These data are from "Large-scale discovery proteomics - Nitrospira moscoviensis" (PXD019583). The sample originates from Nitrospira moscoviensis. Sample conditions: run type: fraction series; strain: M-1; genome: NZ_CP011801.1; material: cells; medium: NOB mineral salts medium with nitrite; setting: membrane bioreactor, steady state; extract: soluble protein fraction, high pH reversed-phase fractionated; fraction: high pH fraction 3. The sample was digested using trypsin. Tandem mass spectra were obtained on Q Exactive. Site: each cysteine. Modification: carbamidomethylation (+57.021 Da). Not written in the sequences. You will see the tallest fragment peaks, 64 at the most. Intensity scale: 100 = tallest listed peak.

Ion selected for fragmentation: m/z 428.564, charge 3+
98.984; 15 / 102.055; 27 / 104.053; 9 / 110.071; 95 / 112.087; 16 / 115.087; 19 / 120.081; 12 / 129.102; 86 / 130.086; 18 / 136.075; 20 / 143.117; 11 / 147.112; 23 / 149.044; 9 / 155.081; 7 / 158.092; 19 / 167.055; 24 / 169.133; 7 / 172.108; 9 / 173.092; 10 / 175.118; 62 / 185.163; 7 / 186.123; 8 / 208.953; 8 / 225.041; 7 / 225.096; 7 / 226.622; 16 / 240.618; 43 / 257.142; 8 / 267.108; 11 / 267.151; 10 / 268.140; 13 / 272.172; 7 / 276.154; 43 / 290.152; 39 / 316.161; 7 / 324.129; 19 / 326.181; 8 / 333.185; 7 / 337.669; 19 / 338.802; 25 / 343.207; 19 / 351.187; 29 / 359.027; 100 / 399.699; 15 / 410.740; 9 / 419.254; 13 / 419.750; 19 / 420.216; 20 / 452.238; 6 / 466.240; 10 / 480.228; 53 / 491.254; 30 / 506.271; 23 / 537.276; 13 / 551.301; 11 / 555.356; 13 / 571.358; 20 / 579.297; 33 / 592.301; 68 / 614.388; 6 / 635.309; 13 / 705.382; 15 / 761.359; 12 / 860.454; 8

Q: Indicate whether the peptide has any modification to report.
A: None.

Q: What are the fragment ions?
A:
y1	175.118
y3	333.185
y4	420.216
y5	491.254
y6	592.301
y7	705.382
b3	351.187
b4	480.228
b4++	240.618
b5	579.297
b5++	290.152
y1-NH3	158.092
y3-NH3	316.161
a5	551.301
imm. E	102.055
imm. H	110.071
imm. R-NH3	112.087

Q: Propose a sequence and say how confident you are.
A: RGHEVITASTGR
Confidence: 99%
Likely also present: HEGPPKEYPAR (3+, m/z 427.55): b2 267.108, b3 324.129, y3 343.207, y4 506.271, y5 635.309, y7 860.454